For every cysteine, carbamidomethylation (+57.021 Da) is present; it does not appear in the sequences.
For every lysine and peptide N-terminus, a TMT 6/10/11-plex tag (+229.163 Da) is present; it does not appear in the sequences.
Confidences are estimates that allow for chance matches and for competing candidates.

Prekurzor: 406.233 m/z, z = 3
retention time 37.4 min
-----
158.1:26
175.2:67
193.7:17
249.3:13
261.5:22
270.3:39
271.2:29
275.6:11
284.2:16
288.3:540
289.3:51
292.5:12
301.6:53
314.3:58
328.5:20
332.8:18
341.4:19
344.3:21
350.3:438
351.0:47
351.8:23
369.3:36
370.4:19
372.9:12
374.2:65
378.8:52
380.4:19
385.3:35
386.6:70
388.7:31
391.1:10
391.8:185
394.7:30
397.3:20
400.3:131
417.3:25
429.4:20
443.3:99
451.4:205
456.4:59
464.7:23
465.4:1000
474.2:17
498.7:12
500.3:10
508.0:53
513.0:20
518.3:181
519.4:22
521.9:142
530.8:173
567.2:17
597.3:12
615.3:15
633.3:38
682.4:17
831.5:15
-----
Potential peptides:
1. RPTDTELR - high, 99%
Modified residues: only the fixed ones; Formula: C48[13C]4H90N15[15N]O17; Matched intensity: 61%; Bond coverage: 6 of 7; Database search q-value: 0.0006; Source protein: Uncharacterized protein (PAPYR_3561, A0ABQ8UR42); Measured neutral mass: 1215.677 Da; Residues the ladder does not order: P2-T3
Peak labels:
* 465.4 = b6²⁺
* 288.3 = y2
* 350.3 = b4²⁺
* 391.8 = b5-H2O²⁺
* 518.3 = y4
* 521.9 = b7²⁺
* 175.2 = y1
* 270.3 = y2-H2O
* 633.3 = y5
* 158.1 = y1-NH3
* 417.3 = y3
* 519.4 = y4 iso1
* 831.5 = y7

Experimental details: The material is from Paratrimastix pyriformis. Experimental condition: material: cells; tmt channels: differential centrifugation subcellular fractions (LOPIT). Enzyme: trypsin. Instrument used: Orbitrap Fusion. Fragmentation used: CID. The fragment scans are low resolution (about ±0.5 m/z).